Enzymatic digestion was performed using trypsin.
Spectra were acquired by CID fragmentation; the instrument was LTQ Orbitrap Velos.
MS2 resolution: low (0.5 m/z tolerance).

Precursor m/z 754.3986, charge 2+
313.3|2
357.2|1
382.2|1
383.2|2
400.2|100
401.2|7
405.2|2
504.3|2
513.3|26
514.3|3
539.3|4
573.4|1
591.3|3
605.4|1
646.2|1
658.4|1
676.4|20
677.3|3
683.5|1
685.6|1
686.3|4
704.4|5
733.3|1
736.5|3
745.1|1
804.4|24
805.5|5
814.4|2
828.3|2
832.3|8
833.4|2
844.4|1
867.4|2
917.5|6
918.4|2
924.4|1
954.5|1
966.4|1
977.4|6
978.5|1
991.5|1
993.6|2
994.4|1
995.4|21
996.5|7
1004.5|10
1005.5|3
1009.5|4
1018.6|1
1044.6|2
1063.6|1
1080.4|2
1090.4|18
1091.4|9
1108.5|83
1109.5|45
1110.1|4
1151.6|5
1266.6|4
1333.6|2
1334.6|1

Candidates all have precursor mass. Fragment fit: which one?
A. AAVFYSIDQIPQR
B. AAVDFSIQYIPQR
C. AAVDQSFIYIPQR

AAVDFSIQYIPQR, candidate B. The counts of b and y ions that match are 8 for A, 17 for B and 11 for C.

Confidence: confident
Interpreted peaks: 383.2 is y3-17, 400.2 is y3, 401.2 is y3 M+1, 513.3 is y4, 514.3 is y4 M+1, 591.3 is b6, 676.4 is y5, 677.3 is y5 M+1, 686.3 is b7-18, 704.4 is b7, 804.4 is y6, 805.5 is y6 M+1, 832.3 is b8, 833.4 is b8 M+1, 917.5 is y7, 918.4 is y7 M+1, 977.4 is b9-18, 995.4 is b9, 996.5 is b9 M+1, 1004.5 is y8, 1005.5 is y8 M+1, 1090.4 is b10-18, 1091.4 is b10-18 M+1, 1108.5 is b10, 1109.5 is b10 M+1, 1151.6 is y9, 1266.6 is y10